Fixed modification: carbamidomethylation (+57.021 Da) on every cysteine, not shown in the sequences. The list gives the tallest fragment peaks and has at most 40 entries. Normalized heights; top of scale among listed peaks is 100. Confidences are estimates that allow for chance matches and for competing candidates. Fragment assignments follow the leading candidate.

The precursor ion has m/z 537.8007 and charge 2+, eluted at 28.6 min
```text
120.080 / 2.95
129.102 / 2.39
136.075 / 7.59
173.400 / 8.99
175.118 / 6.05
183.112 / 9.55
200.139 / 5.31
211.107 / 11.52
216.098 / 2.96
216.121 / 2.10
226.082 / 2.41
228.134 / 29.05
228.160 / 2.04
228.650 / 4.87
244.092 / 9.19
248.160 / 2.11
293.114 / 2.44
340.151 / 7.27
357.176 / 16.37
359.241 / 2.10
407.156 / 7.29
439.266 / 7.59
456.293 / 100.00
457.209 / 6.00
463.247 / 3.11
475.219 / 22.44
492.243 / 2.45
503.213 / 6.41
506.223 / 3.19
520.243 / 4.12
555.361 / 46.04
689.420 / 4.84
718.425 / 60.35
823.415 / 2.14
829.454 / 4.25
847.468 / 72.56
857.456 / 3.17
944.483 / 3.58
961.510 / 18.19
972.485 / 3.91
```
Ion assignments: 175.118: y1 +R; 359.241: y3 +AL; 456.293: y4 +P; 228.650: y4++; 555.361: y5 +V; 718.425: y6 +Y; 847.468: y7 +E; 961.510: y8 +N; 228.134: b2 +LN; 357.176: b3 +E; 520.243: b4 +Y; 439.266: y4-NH3; 829.454: y7-H2O; 944.483: y8-NH3; 211.107: b2-NH3; 340.151: b3-NH3; 503.213: b4-NH3; 200.139: a2; 492.243: a4; 216.098: internal NE-CO; 226.082: internal NE-H2O; 244.092: internal NE; 293.114: internal EY; 407.156: internal NEY; 506.223: internal NEYV; 136.075: imm(Y)
Peptide: LNEYVPALR (confidence 99%)
Molecular formula: C49H79N13O14; Monoisotopic mass: 1073.5869 Da; Intensity explained: 85%; Bond coverage: 7 of 8; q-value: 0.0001; From protein: D-arabitol-phosphate dehydrogenase (FEAC_14390, A0A0D8FX06); Observed mass: 1073.587 Da; Residues whose order the peaks leave open: A7-L8

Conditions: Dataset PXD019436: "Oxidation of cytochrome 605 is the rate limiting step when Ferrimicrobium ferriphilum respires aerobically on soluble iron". The sample was sourced from Ferrimicrobium acidiphilum DSM 19497. Experimental condition: run type: fraction series; strain: DSM 19497; material: cells; fraction: basic reverse phase fraction 10. For digestion, trypsin was used. Mass spectrometer Orbitrap Fusion, fragmentation HCD.